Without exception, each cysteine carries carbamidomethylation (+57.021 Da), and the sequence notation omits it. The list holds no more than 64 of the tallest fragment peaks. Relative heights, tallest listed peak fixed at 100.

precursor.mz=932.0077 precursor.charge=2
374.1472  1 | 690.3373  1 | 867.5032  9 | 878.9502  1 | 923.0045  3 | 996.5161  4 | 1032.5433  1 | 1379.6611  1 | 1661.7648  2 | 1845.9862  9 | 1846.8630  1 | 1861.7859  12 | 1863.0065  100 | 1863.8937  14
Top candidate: KPISGVQGNDPGISLPQR
Est. probability: 60%
Neutral mass: 1862.001 Da
Peak labels: 1863.0065 [parent]; 867.5032 [y8]; 996.5161 [b10]; 923.0045 [parent-H2O(2+)]

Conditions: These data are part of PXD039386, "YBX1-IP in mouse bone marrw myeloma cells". The biological material was derived from Mus musculus. Recorded for this sample: material: bone marrow myeloma cells; treatment: immunoprecipitation with anti-YBX1 antibody; extract: YBX1 immunoprecipitate, in-gel trypsin digest. The digest was prepared with trypsin. The instrument in this experiment was Q Exactive HF; ions were fragmented by CID.